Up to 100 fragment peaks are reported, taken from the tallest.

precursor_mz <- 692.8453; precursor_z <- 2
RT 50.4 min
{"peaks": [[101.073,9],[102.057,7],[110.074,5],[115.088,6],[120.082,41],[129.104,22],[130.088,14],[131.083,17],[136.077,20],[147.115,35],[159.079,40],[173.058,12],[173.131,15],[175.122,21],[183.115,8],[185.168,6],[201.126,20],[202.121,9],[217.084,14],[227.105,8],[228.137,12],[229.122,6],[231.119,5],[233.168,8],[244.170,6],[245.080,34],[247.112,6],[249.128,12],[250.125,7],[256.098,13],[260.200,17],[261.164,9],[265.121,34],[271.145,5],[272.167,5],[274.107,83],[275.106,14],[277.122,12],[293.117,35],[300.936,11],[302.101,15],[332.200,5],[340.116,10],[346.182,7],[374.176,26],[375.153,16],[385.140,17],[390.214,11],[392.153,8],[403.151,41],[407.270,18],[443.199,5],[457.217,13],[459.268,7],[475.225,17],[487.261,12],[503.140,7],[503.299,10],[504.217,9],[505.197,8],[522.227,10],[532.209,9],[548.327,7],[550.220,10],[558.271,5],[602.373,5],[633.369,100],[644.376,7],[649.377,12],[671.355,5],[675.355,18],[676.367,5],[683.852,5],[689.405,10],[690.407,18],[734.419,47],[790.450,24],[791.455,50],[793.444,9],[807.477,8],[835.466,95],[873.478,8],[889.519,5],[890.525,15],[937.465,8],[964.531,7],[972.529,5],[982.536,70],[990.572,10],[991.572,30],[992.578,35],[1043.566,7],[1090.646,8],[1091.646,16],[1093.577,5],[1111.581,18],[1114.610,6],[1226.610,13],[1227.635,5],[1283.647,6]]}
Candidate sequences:
- TGDEFTTPEFIK	0.99
Calculated mass: 1383.6558 Da; Observed mass: 1383.676 Da; Residues whose order the peaks leave open: T1-G2, P8-E9
Explained peaks: 102.057: Imm-E; 120.082: Imm-F; 129.104: y1-H2O; 130.088: y1-NH3; 131.083: a2; 147.115: y1; 159.079: b2; 173.058: GD internal; 217.084: DE-CO internal; 227.105: PE internal; 233.168: FI-CO internal; 245.080: DE internal; 249.128: FT internal; 256.098: b3-H2O; 260.200: y2; 261.164: FI internal; 274.107: b3; 277.122: EF internal; 302.101: GDE internal; 374.176: PEF internal; 375.153: a4; 385.140: b4-H2O; 392.153: DEF internal; 403.151: b4; 407.270: y3; 475.225: TPEF internal; 487.261: PEFI internal; 522.227: a5; 532.209: b5-H2O; 550.220: b5; 633.369: y5; 734.419: y6; 835.466: y7; 964.531: y8-H2O; 982.536: y8; 1093.577: y9-H2O; 1111.581: y9; 1226.610: y10

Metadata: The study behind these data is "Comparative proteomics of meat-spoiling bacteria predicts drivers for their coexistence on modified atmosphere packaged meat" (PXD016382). Recorded for this sample: material: bacterial cells; medium: meat simulation medium; time: exponential growth phase. The proteins underwent trypsin digestion. The instrument in this experiment was Q Exactive HF-X; ions were fragmented by HCD.